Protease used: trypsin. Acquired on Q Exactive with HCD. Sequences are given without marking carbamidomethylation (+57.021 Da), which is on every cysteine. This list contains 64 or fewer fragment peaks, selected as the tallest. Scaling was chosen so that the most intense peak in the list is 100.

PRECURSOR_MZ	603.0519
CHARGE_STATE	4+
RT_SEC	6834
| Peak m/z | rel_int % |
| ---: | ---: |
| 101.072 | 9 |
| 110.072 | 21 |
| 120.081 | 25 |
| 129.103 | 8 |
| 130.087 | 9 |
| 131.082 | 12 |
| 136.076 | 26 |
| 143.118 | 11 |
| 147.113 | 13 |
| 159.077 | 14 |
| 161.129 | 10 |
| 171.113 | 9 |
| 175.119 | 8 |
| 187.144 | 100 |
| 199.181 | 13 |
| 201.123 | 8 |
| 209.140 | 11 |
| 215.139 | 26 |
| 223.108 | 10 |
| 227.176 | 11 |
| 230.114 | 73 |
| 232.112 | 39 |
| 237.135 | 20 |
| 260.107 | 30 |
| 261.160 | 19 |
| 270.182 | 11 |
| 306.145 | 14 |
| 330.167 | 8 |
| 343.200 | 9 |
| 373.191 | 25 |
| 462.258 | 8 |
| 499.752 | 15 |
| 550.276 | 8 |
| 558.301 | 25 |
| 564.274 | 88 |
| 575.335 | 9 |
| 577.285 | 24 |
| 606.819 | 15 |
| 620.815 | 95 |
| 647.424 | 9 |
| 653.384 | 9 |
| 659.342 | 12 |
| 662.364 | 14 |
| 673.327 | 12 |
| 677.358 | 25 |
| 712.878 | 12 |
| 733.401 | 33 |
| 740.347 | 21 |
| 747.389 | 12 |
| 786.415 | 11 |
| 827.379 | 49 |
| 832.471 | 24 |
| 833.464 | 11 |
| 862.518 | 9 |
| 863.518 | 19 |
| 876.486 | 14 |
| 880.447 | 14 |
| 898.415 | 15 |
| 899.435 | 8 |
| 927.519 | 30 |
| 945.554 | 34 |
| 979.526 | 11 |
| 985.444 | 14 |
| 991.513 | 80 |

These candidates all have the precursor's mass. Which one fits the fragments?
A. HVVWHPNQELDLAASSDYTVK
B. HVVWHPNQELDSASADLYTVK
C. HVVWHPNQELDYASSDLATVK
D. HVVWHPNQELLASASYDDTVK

Candidate D. Matching the b and y ions to the spectrum gives 6 for A, 6 for B, 7 for C and 14 for D.

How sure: 99%
Assignments:
620.815 → b10++
564.274 → b9++
230.114 → internal ASA
827.379 → y7
136.076 → Y immonium
677.358 → b11++
577.285 → y5
110.072 → H immonium
740.347 → y6
237.135 → b2
898.415 → y8
499.752 → b8++
985.444 → y9
147.113 → y1
712.878 → b12++
747.389 → b13-H2O++
659.342 → b5
209.140 → a2
130.087 → y1-NH3
101.072 → Q immonium
343.200 → internal LASA
462.258 → y4
129.103 → y1-H2O